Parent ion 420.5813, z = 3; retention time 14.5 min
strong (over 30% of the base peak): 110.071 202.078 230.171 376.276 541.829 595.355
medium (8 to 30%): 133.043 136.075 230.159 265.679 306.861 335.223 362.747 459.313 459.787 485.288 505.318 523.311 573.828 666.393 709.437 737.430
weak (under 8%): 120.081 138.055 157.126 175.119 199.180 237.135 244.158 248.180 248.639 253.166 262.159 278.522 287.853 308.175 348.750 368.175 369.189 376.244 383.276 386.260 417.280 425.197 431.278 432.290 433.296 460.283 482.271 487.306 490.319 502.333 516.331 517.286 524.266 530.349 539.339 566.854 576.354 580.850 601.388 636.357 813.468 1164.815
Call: ILRPDAAM(ox)K(tmt) - 99%
Monoisotopic mass: 1258.7270 Da
Error: -3.9 ppm
Bond coverage: 7 of 8
Source protein: Ecotin (EU348_02910, A0A411DIG8)
Order taken from the database: P4-D5
Identified fragments: 199.180 = a2, 230.159 = y2-CH4SO++, 230.171 = whole tag, 262.159 = y2++, 369.189 = internal RPD, 376.276 = y1, 383.276 = b3, 459.313 = y2-CH4SO, 482.271 = internal LRPD, 485.288 = y7-CH4SO++, 517.286 = y7++, 523.311 = y2, 530.349 = y3-CH4SO, 541.829 = y8-CH4SO++, 573.828 = y8++, 595.355 = b5, 601.388 = y4-CH4SO, 666.393 = b6, 709.437 = a7, 737.430 = b7, 813.468 = y6-CH4SO

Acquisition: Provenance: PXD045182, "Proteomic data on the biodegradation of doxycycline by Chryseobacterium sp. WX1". Sample species: Chryseobacterium sp. P567. Sample conditions: strain: WX1; material: cells; time: 24 h; medium: doxycycline degradation medium. Protease for the digest: trypsin. Instrument: Orbitrap Exploris 480, HCD.